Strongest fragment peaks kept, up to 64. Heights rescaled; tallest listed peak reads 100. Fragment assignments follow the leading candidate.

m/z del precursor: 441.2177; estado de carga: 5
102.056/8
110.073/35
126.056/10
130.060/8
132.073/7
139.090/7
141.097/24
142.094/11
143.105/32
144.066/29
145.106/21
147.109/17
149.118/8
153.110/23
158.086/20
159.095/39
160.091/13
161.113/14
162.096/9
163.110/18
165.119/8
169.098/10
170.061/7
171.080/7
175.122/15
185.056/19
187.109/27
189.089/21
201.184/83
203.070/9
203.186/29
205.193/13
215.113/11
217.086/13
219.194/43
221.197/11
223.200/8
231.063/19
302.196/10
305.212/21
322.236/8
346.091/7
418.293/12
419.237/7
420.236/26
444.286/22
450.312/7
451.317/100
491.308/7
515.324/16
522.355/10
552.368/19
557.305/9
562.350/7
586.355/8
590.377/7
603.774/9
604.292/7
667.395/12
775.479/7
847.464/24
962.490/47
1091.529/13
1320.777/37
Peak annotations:
m/z 451.317: y1 +K(+304.21)
m/z 552.368: y2 +T
m/z 667.395: y3 +D
m/z 302.196: b3^2 +(+304.21)-RAA
m/z 847.464: b5 +ED
m/z 962.490: b6 +D
m/z 1091.529: b7 +E
m/z 603.774: b8^2 +D
m/z 515.324: b2-NH3
m/z 586.355: b3-NH3
m/z 346.091: int. DDD
m/z 102.056: E immonium
m/z 305.212: cleaved tag
Sequence: (+304.21)-RAAEDDEDDDVDTK(+304.21) (99%)
Backbone bonds with an ion: 8 of 13
From protein: Prothymosin alpha (PTMA, P06454)
Protein positions: 90-103
Protein's organism: Homo sapiens
Precursor neutral mass: 2201.052 Da

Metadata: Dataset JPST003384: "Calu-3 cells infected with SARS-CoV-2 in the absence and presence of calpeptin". The sample was prepared from Homo sapiens. Experimental condition: strain: Calu-3; material: cells. Protease: trypsin. Instrument of acquisition: TripleTOF 5600.